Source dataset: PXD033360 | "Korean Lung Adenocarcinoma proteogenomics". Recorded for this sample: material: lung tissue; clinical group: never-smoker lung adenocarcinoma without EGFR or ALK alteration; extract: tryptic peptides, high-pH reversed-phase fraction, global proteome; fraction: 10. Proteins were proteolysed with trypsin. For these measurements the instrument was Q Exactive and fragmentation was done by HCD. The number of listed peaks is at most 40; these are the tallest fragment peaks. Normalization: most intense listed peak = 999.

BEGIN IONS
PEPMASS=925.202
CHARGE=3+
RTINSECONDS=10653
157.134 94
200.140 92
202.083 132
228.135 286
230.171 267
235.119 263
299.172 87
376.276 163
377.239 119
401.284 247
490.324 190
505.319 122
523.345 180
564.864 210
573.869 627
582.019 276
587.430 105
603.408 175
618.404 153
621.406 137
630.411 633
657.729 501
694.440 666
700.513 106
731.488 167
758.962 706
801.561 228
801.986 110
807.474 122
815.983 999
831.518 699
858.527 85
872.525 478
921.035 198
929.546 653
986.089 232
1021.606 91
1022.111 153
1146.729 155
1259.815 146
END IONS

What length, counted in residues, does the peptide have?
22 residues long.

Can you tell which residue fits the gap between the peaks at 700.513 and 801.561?
Difference 101.048, in line with threonine (T) (residue mass 101.048).

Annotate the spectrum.
200.140 [NL-CO internal], 202.083 [NS internal], 228.135 [NL internal], 230.171 [intact tag], 299.172 [NLA internal], 401.284 [b3++], 523.345 [b5++], 564.864 [b6-H2O++], 573.869 [b6++], 587.430 [b1], 621.406 [b7-H2O++], 630.411 [b7++], 694.440 [b8++], 700.513 [b2], 758.962 [b9++], 801.561 [b3], 807.474 [b10-NH3++], 815.983 [b10++], 872.525 [b11++], 921.035 [b12-NH3++], 929.546 [b12++], 986.089 [b13++], 1021.606 [b14++], 1022.111 [b14++ 13C], 1146.729 [b6], 1259.815 [b7]

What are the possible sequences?
[TMT6plex]-K[TMT6plex]LTPFTIQENLNLALNSASAIG
ID confidence: near certain, 99%

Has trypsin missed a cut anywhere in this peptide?
The chain stayed uncut after K1, which makes 1.

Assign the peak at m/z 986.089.
The peak at m/z 986.089 is assigned to b13++, which represents the first 13 residues (KLTPFTIQENLNL), charge 2+.

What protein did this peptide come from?
Plastin-2 (LCP1, P13796), residues 184 to 205.